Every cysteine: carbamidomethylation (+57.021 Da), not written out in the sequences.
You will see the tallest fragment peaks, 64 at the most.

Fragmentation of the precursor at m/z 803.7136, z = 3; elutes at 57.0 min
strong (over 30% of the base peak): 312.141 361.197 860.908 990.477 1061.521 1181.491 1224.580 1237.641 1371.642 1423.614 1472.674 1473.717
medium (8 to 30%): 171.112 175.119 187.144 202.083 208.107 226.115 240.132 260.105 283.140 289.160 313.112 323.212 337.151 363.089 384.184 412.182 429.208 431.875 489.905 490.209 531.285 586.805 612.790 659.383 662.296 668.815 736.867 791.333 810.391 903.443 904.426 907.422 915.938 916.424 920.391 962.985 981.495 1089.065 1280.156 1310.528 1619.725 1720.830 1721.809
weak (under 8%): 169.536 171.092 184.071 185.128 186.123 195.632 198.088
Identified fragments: 175.119 is y1 +R, 289.160 is y2 +N, 531.285 is y4 +LE, 659.383 is y5 +K, 903.443 is y7 +ED, 990.477 is y8 +S, 1061.521 is y9 +A, 1224.580 is y10 +Y, 612.790 is y10++, 1371.642 is y11 +F, 1472.674 is y12 +T, 736.867 is y12++, 810.391 is y13++ +F, 1720.830 is y14 +T, 860.908 is y14++, 429.208 is b5, 915.938 is y15-H2O++, 916.424 is y15-NH3++, 198.088 is b3-H2O, 313.112 is b4-NH3, 412.182 is b5-NH3, 184.071 is internal-SN-H2O, 202.083 is internal-SN, 260.105 is internal-MQ
Leading candidate: AGSNVMQTFTFYASEDKLENR selected as M+1 (0.90)
Modifications: none
Chemical formula: C104H158N28O36S
Intensity explained: 50%
Precursor neutral mass: 2408.119 Da (M+1 peak)
Stretches of unproven order: A1-V5, M6-Q7, E15-D16, L18-E19

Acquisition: The biological source of the sample is Homo sapiens. Conditions of this sample: material: urine; method: MStern blot, Q Exactive, 75 min gradient, DDA. The protease here was trypsin. MS2 fragmentation method: HCD.